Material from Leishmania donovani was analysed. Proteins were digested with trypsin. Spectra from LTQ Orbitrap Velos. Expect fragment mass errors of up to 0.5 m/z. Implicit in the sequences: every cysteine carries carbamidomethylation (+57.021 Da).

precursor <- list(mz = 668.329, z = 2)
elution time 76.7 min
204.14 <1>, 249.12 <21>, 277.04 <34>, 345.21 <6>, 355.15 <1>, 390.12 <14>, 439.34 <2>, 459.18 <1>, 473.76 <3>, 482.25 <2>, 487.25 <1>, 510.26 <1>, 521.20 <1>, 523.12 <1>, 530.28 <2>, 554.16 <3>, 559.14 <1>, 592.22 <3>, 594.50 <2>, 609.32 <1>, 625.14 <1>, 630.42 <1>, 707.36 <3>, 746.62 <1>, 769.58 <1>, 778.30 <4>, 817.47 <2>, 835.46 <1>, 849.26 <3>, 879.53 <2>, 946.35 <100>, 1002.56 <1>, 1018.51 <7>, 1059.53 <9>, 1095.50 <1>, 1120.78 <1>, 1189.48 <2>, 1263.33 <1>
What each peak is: {"592.22": "y5", "707.36": "y6 +D", "778.30": "y7 +A", "849.26": "y8 +A", "946.35": "y9 +P", "473.76": "y9++", "1059.53": "y10 +I", "277.04": "b2 +YL", "390.12": "b3 +I", "487.25": "b4 +P", "1189.48": "b11", "249.12": "a2"}
Candidate: YLIPAADNDESK, probability 99%
Monoisotopic mass: 1334.6354 Da
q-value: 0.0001
Observed mass: 1334.643 Da
Stretches of unproven order: Y1-L2, N8-S11